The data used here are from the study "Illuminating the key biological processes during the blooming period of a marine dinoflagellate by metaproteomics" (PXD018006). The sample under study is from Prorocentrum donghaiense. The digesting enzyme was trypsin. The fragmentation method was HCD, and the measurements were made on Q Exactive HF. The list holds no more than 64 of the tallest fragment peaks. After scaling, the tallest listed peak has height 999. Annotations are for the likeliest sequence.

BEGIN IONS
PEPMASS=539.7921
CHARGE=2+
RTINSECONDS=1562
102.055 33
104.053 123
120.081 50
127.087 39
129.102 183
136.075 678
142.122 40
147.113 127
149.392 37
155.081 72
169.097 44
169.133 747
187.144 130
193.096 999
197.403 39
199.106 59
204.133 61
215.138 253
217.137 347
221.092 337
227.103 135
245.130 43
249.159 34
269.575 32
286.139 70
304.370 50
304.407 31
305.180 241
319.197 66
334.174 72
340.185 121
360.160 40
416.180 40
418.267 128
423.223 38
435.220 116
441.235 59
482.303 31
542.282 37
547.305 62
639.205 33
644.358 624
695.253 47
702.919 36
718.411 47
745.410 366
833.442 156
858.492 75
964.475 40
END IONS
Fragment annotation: 147.11 (y1) | 204.13 (y2) | 305.18 (y3) | 418.27 (y4) | 547.31 (y5) | 644.36 (y6) | 745.41 (y7) | 858.49 (y8) | 221.09 (b2) | 334.17 (b3) | 435.22 (b4) | 129.10 (y1-H2O) | 193.10 (a2) | 187.14 (internal IT-CO) | 199.11 (internal TP) | 215.14 (internal IT) | 227.10 (internal PE) | 340.19 (internal PEI) | 441.24 (internal ITPE) | 102.06 (imm(E)) | 136.08 (imm(Y))
Potential peptides:
- GYITPEITGK (low, 50%)
- GYITPELTGK (low, 50%)
The I/L forms fit the peaks equally well.